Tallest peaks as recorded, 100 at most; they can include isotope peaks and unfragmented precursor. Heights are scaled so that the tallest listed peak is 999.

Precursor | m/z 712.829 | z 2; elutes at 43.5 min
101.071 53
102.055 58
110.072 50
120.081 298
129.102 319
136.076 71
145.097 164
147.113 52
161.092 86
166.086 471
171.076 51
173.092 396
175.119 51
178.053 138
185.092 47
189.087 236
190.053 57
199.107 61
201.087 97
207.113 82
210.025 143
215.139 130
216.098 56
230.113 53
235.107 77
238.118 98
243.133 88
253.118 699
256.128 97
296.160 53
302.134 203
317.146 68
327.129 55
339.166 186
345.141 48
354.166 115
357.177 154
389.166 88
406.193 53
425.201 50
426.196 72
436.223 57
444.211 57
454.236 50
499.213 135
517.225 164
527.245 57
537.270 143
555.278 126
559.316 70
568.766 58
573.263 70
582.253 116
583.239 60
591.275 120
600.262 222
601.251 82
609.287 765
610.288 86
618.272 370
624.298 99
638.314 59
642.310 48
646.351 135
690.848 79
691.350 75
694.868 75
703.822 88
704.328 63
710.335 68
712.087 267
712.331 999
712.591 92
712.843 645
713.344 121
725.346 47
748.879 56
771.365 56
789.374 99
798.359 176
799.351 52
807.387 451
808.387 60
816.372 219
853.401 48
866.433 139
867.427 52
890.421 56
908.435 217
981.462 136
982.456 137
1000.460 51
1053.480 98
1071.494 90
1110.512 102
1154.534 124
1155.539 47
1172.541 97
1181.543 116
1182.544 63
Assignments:
y1: 166.086
y2: 253.118
y3: 354.166
y4: 425.201
y6: 609.287
y7: 710.335
y8: 807.387
y9: 908.435
b2: 173.092
b3: 302.134
b4: 389.166
b5: 517.225
b6: 618.272
b8: 816.372
b10: 1000.460
b11: 1071.494
b12: 1172.541
y2-H2O: 235.107
y6-H2O: 591.275
y8-H2O: 789.374
y9-H2O: 890.421
b5-H2O: 499.213
b6-H2O: 600.262
b6-NH3: 601.251
b8-H2O: 798.359
b8-NH3: 799.351
b11-H2O: 1053.480
b12-H2O: 1154.534
a2: 145.097
prec-H2O++: 703.822
int TS-CO: 161.092
int TS-H2O: 171.076
int PS: 185.092
int TS: 189.087
int TP: 199.107
int AE: 201.087
int SQ: 216.098
int QT: 230.113
int PSA-H2O: 238.118
int PSA: 256.128
int PTP: 296.160
int SQT: 317.146
int ESQ-H2O: 327.129
int ESQ: 345.141
int TPSA: 357.177
int PSATS: 444.211
int PTPSAT: 555.278
immonium Q: 101.071
immonium E: 102.055
immonium F: 120.081
y6 13C: 610.288
prec-H2O++ 13C: 704.328
y8 13C: 808.387
b12-H2O 13C: 1155.539
First choice: TAESQTPTPSATSF
Estimated confidence: very high
Modified residues: none
Calculated monoisotopic mass: 1423.6467 Da
Explained intensity: 58%
Bond coverage: 11 of 13
Species: Homo sapiens
Specificity: one end was not made by the enzyme

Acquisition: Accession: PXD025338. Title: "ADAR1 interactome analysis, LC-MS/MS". Organism of origin: Homo sapiens. Experimental condition: strain: HEK-293T; material: cells. Protease used: trypsin. Measured on Q Exactive (HCD).